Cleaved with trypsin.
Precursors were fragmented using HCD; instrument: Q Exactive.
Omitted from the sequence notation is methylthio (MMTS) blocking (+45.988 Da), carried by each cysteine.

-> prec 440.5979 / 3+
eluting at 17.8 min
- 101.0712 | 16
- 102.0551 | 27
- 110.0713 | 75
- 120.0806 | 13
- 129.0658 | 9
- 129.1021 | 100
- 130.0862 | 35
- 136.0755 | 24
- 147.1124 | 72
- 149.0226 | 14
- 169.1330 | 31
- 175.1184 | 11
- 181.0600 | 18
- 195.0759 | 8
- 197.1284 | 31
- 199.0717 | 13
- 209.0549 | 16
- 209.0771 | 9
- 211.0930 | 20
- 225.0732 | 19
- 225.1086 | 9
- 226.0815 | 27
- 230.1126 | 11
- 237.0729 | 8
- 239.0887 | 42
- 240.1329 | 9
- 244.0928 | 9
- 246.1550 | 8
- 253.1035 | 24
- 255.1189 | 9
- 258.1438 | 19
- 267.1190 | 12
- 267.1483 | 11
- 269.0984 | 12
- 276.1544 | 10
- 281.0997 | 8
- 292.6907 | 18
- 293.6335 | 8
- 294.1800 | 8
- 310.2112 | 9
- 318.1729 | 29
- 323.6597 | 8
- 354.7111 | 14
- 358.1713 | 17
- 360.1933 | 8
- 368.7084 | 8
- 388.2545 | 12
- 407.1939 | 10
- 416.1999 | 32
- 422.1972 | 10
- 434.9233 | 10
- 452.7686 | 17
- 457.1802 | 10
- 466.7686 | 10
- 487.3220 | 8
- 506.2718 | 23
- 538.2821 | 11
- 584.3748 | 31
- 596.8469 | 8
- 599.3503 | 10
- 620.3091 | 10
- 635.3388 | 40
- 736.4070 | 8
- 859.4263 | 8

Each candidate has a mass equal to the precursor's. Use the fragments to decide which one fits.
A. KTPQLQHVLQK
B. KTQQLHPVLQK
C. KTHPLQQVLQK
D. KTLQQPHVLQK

B
Matching b and y ions: 4 for A, 9 for B, 4 for C and 5 for D.

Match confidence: 99%
Annotated peaks:
  101.0712 imm Q
  110.0713 imm H
  129.1021 y1-H2O
  130.0862 y1-NH3
  147.1124 y1
  258.1438 y2-NH3
  292.6907 y5^2
  310.2112 int PVL
  358.1713 int TQQ
  360.1933 b6-NH3^2
  368.7084 b6^2
  388.2545 y3
  434.9233 p-NH3^3
  466.7686 b8^2
  487.3220 y4
  584.3748 y5
  599.3503 b5
  736.4070 b6